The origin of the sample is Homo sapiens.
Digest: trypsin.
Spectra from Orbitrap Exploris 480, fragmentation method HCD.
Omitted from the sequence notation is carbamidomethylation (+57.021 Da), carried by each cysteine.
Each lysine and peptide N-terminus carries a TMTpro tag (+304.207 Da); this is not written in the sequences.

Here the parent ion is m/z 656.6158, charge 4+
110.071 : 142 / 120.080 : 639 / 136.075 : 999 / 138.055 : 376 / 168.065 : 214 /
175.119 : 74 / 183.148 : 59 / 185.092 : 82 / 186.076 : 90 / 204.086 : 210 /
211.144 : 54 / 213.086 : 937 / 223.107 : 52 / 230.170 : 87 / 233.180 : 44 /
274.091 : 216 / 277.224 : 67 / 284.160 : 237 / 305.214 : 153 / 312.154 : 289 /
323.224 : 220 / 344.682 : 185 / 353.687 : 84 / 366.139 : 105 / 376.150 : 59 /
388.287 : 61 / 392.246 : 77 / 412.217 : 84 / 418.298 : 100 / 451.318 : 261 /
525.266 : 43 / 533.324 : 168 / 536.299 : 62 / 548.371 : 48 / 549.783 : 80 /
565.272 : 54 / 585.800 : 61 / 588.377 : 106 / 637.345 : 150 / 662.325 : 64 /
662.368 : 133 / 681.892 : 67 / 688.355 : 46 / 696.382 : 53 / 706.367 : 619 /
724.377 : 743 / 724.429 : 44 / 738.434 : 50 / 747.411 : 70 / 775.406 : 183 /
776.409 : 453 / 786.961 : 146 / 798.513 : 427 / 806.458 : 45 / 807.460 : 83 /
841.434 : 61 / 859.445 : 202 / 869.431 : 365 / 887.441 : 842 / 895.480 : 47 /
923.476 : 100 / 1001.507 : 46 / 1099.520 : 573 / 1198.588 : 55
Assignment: LDENFQPIAQDHLPLHK (confidence 0.99)
PTMs: only the fixed ones
Error: -2.8 ppm
Explained intensity: 25%
Cleavages seen: 11 of 16
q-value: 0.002
Source protein: Peroxidasin homolog (PXDN, Q92626)
Residues: 1084-1100
Taxon: Homo sapiens
Precursor neutral mass: 2622.434 Da
Residues the ladder does not order: A9-L13, P14-L15
Assigned peaks: 451.318 y1+, 588.377 y2+, 798.513 y4+, 681.892 y9++, 738.434 y10++, 786.961 y11++, 418.298 b1+, 533.324 b2+, 662.368 b3+, 776.409 b4+, 923.476 b5+, 895.480 a5+, 525.266 internal PIAQD, 662.325 internal PIAQDH, 110.071 imm. H, 120.080 imm. F, 305.214 tag ion